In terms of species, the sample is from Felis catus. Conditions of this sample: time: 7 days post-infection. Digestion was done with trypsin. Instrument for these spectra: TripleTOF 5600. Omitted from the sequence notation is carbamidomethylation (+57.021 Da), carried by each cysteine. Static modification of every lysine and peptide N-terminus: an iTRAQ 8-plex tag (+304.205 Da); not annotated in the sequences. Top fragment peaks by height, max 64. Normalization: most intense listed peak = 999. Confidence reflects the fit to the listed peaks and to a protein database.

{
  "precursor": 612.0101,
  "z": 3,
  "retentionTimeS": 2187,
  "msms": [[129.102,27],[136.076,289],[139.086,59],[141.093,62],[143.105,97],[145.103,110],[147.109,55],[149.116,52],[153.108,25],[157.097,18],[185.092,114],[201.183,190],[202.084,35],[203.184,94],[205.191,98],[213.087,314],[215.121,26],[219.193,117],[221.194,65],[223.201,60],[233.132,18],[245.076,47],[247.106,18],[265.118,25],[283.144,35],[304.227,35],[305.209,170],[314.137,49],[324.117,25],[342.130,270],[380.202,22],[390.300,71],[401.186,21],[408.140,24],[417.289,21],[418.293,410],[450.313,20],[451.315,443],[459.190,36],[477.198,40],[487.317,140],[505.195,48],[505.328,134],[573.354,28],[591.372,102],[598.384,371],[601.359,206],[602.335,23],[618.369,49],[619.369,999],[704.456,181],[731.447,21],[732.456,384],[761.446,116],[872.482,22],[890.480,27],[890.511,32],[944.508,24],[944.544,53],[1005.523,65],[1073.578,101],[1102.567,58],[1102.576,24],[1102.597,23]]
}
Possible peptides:
1. ISNIPDEYFK | 99%
Elemental formula: C71[13C]14H132N18[15N]2O24
Calculated mass: 1833.0134 Da
Error: -2.7 ppm
Explained intensity: 75%
Protein: Lumican (LUM, A0ABI7X631)
Species: Felis catus
Labelled peaks:
451.315  y1
598.384  y2
761.446  y3
890.480  y4
1005.523  y5
1102.576  y6
418.293  b1
505.328  b2
619.369  b3
732.456  b4
944.544  b6
1073.578  b7
872.482  y4-H2O
487.317  b2-H2O
601.359  b3-H2O
602.335  b3-NH3
390.300  a1
591.372  a3
704.456  a4
185.092  internal PD-CO
202.084  internal SN
213.087  internal PD
245.076  internal DE
324.117  internal PDE-H2O
342.130  internal PDE
408.140  internal DEY
505.195  internal PDEY
136.076  Y immonium
305.209  cleaved tag